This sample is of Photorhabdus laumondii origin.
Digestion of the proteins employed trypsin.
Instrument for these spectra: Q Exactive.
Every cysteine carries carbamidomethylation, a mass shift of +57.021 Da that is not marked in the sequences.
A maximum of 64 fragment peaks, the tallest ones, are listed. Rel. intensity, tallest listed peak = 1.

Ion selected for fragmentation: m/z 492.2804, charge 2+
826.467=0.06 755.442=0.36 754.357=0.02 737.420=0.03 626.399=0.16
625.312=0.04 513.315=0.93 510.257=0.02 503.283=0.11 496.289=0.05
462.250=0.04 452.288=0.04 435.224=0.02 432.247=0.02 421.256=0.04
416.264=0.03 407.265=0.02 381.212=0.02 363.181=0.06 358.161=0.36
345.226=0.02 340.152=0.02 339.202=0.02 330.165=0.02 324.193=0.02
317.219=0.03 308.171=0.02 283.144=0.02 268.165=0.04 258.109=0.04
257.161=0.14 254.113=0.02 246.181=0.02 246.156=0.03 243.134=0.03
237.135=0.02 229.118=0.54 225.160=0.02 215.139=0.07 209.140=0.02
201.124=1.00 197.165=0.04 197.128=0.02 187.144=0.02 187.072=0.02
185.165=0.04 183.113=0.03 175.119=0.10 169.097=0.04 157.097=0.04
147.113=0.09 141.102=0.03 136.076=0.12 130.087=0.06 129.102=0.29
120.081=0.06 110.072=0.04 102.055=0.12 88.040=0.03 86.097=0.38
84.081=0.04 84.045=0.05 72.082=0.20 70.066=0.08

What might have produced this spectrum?
DIEIPAVAR
ID confidence: 99%

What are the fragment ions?
175.119 y1+, 246.156 y2+, 345.226 y3+, 416.264 y4+, 513.315 y5+, 257.161 y5++, 626.399 y6+, 755.442 y7+, 229.118 b2+, 358.161 b3+, 496.289 y5-NH3+, 340.152 b3-H2O+, 88.040 a1+, 201.124 a2+, 330.165 a3+, 141.102 int. PA-CO, 169.097 int. PA, 215.139 int. IE-CO, 243.134 int. IE, 268.165 int. PAV, 339.202 int. PAVA, 70.066 P immonium, 72.082 V immonium, 84.045 E-H2O immonium, 86.097 L/I immonium, 102.055 E immonium

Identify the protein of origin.
Type II toxin-antitoxin system YafO family toxin (GPY51_19475, A0A6L9JQ31), residues 9 to 17.